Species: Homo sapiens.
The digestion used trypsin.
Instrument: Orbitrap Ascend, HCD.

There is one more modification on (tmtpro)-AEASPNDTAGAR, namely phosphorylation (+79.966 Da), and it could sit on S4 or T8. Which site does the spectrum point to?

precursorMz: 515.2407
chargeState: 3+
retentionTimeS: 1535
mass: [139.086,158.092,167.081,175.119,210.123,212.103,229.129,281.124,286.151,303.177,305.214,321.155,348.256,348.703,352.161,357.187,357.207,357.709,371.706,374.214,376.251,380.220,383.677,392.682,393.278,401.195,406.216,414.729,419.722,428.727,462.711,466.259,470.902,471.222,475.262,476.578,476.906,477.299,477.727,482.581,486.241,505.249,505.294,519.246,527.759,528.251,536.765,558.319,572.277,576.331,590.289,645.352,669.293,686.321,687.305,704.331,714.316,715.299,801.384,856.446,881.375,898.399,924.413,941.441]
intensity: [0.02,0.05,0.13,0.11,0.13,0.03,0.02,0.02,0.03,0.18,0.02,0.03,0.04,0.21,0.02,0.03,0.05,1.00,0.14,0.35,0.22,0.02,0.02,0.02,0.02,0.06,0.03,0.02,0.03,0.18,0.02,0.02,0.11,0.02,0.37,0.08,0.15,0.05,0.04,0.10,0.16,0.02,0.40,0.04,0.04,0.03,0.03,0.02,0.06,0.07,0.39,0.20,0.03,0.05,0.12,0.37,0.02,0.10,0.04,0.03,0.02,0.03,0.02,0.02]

site: S4 | peptide: (tmtpro)-AEAS(ph)PNDTAGAR. When tested against y5 at 475.262, y6 at 590.289 and y7 at 704.331, the placement at S4 holds and the placement at T8 does not.

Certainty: confident
Assignments: [(158.092, "y1-17"), (175.119, "y1"), (212.103, "int. PN"), (229.129, "y2-17"), (286.151, "y3-17"), (303.177, "y3"), (305.214, "cleaved tag"), (348.256, "a1"), (357.187, "y4-17"), (374.214, "y4"), (376.251, "b1"), (392.682, "y8-17^2+"), (401.195, "y8^2+"), (471.222, "y10-98^2+"), (475.262, "y5"), (477.299, "a2"), (482.581, "parent-98^3+"), (505.294, "b2"), (558.319, "b3-18"), (572.277, "y6-18"), (576.331, "b3"), (590.289, "y6"), (645.352, "b4-98"), (686.321, "y7-18"), (687.305, "y7-17"), (704.331, "y7"), (801.384, "y8"), (856.446, "b6-98"), (941.441, "y10-98")]